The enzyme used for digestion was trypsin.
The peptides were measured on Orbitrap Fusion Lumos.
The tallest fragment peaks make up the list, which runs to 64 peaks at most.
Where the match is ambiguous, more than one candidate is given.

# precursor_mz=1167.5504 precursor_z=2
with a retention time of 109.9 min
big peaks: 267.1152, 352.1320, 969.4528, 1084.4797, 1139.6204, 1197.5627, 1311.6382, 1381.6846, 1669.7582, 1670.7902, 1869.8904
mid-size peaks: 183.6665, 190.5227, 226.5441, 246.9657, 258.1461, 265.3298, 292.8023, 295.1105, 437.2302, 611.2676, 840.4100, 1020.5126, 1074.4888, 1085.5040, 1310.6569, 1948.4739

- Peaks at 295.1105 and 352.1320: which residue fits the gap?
  Gap 57.0215: glycine (G), residue mass 57.0215.

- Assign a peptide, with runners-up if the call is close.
  1) MYGISLC(cam)QAILDETKGDYEK 0.99

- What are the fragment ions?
  258.1461	y2-H2O
267.1152	a2
295.1105	b2
352.1320	b3
611.2676	y5
840.4100	y7
969.4528	y8
1084.4797	y9
1085.5040	b19-H2O^2+
1197.5627	y10
1310.6569	y11
1381.6846	y12
1869.8904	y16

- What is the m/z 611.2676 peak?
  m/z: 611.2676 | Ion: y5 | Description: the last 5 residues (GDYEK), charge 1+